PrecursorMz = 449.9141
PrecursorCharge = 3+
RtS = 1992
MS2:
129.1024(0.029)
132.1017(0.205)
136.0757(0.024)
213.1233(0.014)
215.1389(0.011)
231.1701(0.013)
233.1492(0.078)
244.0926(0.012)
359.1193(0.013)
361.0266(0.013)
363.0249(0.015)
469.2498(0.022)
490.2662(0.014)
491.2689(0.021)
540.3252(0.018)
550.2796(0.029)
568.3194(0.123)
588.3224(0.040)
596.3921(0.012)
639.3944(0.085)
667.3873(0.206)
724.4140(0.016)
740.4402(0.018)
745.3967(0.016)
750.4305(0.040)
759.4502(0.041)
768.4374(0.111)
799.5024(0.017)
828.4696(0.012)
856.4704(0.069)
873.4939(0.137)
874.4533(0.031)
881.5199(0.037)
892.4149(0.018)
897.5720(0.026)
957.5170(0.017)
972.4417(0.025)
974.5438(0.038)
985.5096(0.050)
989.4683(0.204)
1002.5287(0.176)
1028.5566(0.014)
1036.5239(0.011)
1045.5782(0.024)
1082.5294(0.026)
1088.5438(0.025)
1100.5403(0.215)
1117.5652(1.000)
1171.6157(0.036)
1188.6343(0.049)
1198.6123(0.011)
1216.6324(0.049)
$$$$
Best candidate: KPRITYNEDVL
Confidence: 99%
Molecular formula: C60H98N16O19; Calculated monoisotopic mass: 1346.7194 Da; Matched intensity: 61%; Backbone bonds with an ion: 6 of 10
Peak assignments: 132.1017 y1 | 136.0757 imm Y | 215.1389 IT internal | 231.1701 y2 | 244.0926 NE internal | 359.1193 NED internal | 550.2796 b9-18^2 | 596.3921 b5 | 745.3967 PRITYN internal | 759.4502 b6 | 856.4704 b7-17 | 873.4939 b7 | 974.5438 a8 | 985.5096 b8-17 | 1002.5287 b8 | 1100.5403 b9-17 | 1117.5652 b9 | 1188.6343 a10 | 1198.6123 b10-18 | 1216.6324 b10

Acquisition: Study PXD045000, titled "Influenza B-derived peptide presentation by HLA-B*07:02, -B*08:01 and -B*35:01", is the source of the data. The biological material was derived from Homo sapiens. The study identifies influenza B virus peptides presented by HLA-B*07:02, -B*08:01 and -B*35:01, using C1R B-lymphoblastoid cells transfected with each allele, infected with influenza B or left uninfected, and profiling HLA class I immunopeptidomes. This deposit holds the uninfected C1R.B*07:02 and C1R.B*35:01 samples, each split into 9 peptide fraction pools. Sample conditions: strain: C1R.B*07:02; material: B-lymphoblastoid cells; genotype: transfected with HLA-B*07:02; treatment: uninfected; extract: HLA class I peptides immunopurified with W6/32 antibody; fraction: pool 6. Protease treatment was omitted before the peptides were measured. Spectra were acquired on Q Exactive.